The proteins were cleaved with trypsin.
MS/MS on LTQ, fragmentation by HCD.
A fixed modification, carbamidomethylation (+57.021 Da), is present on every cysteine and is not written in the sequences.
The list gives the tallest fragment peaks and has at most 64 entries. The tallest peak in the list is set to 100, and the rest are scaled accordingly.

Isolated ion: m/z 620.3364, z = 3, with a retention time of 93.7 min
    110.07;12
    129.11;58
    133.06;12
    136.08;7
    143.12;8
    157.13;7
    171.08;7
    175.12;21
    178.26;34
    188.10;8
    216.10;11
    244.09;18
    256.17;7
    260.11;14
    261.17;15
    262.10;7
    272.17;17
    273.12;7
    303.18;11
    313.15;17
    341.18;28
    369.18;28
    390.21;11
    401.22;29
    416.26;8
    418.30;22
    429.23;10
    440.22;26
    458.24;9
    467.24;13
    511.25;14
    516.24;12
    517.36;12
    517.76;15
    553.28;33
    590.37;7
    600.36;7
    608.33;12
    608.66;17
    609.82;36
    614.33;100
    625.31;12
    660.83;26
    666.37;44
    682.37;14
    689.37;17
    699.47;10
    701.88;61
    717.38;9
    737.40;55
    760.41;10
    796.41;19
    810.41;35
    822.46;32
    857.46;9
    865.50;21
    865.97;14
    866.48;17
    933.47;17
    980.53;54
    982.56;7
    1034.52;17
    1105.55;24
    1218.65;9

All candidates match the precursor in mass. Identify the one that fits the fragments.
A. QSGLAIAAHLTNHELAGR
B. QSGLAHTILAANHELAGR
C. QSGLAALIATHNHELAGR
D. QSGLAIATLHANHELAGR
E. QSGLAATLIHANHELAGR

C: QSGLAALIATHNHELAGR. Matched b and y ions: 13 for A, 11 for B, 20 for C, 13 for D and 12 for E.

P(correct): 0.99
Fragment annotation:
m/z 614.33: prec-H2O+++
m/z 701.88: y13++
m/z 737.40: y14++
m/z 666.37: y12++
m/z 609.82: y11++
m/z 553.28: y10++
m/z 822.46: y16++
m/z 369.18: b4-NH3
m/z 440.22: b5-NH3
m/z 1105.55: y10
m/z 175.12: y1
m/z 796.41: y7
m/z 866.48: y17++ isotope
m/z 933.47: y8
m/z 1034.52: y9
m/z 517.76: y9++
m/z 865.97: y17++
m/z 511.25: b6-NH3
m/z 682.37: y6
m/z 467.24: y8++
m/z 110.07: immonium H
m/z 216.10: b2
m/z 303.18: y3
m/z 1218.65: y11
m/z 857.46: y17-NH3++
m/z 188.10: a2
m/z 416.26: y4
m/z 273.12: b3
m/z 256.17: internal-LAA